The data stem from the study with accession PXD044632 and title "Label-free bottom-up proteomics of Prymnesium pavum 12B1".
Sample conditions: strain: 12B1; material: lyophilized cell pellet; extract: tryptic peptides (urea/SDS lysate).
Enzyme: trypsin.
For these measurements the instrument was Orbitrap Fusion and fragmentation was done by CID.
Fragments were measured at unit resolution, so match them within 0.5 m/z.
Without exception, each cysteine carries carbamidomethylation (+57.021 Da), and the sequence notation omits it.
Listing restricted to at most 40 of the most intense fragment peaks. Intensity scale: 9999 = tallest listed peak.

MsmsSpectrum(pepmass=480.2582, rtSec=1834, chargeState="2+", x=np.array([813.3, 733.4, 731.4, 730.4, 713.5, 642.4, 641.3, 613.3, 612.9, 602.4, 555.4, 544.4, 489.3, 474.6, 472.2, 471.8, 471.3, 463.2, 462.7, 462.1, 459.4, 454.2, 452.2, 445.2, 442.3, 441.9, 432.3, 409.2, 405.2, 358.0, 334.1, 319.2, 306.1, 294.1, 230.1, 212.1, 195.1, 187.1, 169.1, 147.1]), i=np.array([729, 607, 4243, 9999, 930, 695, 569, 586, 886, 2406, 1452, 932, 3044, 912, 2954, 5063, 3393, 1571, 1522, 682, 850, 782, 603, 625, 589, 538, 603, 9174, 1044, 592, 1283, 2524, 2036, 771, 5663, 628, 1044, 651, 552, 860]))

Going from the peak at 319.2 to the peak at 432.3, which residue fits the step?
The separation is 113.1, consistent with leucine or isoleucine (L/I) at residue mass 113.1.

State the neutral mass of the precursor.
The value is 958.502 Da, the product of (m/z − 1.00728) and 2.

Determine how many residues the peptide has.
It contains 9 residues.

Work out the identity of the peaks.
147.1 = y1 +K, 319.2 = y3 +GD, 432.3 = y4 +I, 489.3 = y5 +G, 602.4 = y6 +L, 730.4 = y7 +Q, 230.1 = b2 +TQ, 358.0 = b3 +Q, 641.3 = b6 +LGI, 813.3 = b8 +GD, 713.5 = y7-NH3, 212.1 = b2-H2O, 454.2 = b4-NH3, 613.3 = a6, 731.4 = y7 isotope

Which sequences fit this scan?
TQQLGIGDK (confidence 0.99)

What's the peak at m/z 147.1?
m/z 147.1: y1, the last residue (K), charge 1+.